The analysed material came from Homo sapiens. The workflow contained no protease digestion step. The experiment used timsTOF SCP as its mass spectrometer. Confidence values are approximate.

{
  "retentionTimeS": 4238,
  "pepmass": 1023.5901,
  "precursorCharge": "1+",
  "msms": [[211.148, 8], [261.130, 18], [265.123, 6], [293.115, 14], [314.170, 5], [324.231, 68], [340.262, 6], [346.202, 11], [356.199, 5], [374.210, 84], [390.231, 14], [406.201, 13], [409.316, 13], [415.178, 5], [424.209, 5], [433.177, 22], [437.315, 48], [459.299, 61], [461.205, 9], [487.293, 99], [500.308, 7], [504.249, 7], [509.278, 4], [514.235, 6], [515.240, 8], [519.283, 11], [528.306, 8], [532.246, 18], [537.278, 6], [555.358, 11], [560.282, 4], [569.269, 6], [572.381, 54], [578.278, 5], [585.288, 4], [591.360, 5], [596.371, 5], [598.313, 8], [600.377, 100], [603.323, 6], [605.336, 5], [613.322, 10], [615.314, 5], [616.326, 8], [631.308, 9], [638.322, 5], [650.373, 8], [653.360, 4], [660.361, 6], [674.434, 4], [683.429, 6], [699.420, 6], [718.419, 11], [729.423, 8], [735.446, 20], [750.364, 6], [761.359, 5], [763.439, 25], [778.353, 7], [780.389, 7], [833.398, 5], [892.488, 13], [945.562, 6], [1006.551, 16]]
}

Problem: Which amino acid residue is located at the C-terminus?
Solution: The residue is leucine or isoleucine (L/I).

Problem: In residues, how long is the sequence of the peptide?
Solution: 8 amino acid residues.

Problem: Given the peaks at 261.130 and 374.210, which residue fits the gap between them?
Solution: Delta = 113.080; match: leucine or isoleucine (L/I) (residue mass 113.084).

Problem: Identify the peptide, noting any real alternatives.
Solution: YPIILYEI (confidence 98%)

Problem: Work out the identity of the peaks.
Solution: 600.38 b_5; 487.29 b_4; 374.21 b_3; 324.23 int PII; 459.30 a_4; 572.38 a_5; 437.32 int PIIL; 763.44 b_6; 735.45 a_6; 261.13 b_2; 1006.55 precursor-NH3; 406.20 y_3-H2O; 892.49 b_7; 519.28 y_4-H2O; 650.37 y_5; 729.42 int PIILYE; 340.26 int IIL; 424.21 y_3

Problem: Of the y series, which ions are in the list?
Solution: y3 and y5.

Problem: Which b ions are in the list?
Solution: b2, b3, b4, b5, b6 and b7.

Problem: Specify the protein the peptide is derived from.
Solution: Jouberin (AHI1, Q8N157), residues 634 to 641.

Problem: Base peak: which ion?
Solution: m/z: 600.377 | Ion: b_5 | Description: the first 5 residues (YPIIL), charge 1+